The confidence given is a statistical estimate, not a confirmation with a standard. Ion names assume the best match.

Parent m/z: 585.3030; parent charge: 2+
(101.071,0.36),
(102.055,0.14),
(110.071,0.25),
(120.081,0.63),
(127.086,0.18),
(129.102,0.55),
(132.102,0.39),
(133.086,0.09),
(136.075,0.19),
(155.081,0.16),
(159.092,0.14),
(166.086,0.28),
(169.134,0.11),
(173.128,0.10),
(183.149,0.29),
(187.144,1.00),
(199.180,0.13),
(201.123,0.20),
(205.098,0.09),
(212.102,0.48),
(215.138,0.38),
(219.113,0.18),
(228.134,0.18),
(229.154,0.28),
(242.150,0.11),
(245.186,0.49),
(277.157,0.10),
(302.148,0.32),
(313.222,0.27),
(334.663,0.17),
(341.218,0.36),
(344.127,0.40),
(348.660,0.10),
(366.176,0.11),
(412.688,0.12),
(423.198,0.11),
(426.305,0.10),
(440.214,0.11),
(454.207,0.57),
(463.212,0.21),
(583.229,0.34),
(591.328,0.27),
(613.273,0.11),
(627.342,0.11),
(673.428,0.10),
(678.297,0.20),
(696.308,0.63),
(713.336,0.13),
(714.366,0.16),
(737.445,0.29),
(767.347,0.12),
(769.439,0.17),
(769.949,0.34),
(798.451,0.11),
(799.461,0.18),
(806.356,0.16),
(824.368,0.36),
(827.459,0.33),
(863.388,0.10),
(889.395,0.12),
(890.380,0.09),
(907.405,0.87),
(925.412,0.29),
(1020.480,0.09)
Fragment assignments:
132.102,y(1) +L
245.186,y(2) +L
155.081,b(2) +GP
212.102,b(3) +G
366.176,b(5) +PG
423.198,b(6) +G
583.229,b(7) +C[+57.0215]
696.308,b(8) +L
824.368,b(9) +Q
925.412,b(10) +T
678.297,b(8)-H2O
806.356,b(9)-H2O
907.405,b(10)-H2O
1020.480,b(11)-H2O
127.086,a(2)
613.273,int. PGGC[+57.0215]LQ
101.071,imm. Q
Top candidate: GPGPGGC[+57.0215]LQTLL
Assignment confidence: 99%
Lower-ranked matches: none close
Modifications: carbamidomethylation on C7
Formula: C50H84N14O16S
Matched intensity: 33%
Backbone bonds with an ion: 9 of 11
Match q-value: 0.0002
Source protein: Rabankyrin-5 (ANKFY1, Q9P2R3)
Location: 718-729
Protein's organism: Homo sapiens
Observed mass: 1168.591 Da
Residues whose order the peaks leave open: G1-P2, P4-G5

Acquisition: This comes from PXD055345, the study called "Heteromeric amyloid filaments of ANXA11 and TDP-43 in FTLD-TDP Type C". The analysed material came from Homo sapiens. Sarkosyl-insoluble filaments were extracted from cortex of individuals with FTLD-TDP Type C and analysed by chymotryptic peptide mass spectrometry. The aim was to identify the proteins that make up the filaments, including ANXA11 together with TDP-43. Runs are STAGE-tip peptide fractions from two individuals. Enzyme used for proteolysis: chymotrypsin. The fragmentation method was HCD, and the measurements were made on Q Exactive Plus.